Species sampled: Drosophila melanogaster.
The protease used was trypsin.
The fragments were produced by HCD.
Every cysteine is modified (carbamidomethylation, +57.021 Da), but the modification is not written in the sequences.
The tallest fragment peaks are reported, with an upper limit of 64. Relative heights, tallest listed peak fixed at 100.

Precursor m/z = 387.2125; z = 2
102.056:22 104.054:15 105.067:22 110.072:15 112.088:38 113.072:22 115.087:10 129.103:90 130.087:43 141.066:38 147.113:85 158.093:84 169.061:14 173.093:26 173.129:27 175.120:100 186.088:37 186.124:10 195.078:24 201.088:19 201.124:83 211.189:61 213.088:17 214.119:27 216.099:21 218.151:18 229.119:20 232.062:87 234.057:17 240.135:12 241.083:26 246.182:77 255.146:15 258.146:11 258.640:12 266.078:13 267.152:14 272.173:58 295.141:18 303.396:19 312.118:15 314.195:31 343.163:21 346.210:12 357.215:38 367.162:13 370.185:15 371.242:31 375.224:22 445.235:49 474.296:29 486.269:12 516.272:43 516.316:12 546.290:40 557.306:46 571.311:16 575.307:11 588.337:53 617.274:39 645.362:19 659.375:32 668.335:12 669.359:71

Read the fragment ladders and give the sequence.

For the precursor at m/z 387.2125 in charge state 2+, the neutral mass is 772.410 Da.

y ions, from the C-terminus, starting at water plus a proton (19.018):
y1 147.113: +128.095 = K
y2 246.182: +99.069 = V
y3 375.224: +129.042 = E
y4 474.296: +99.072 = V
y5 588.337: +114.041 = N
y6 659.375: +71.038 = A
The whole peptide (MH+) lies 114.04 above the last y ion, matching N

The peptide matched here is NANVEVK; its mass is calculated as 772.408 Da.

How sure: 0.99
Fragment matches:
immonium E 102.056
y1-H2O+ 129.103
y1-NH3+ 130.087
y1+ 147.113
a2+ 158.093
b2-NH3+ 169.061
b2+ 186.088
y2+ 246.182
internal NVE 343.163
y3-H2O+ 357.215
y3+ 375.224
y4+ 474.296
y5-NH3+ 571.311
y5+ 588.337
y6+ 659.375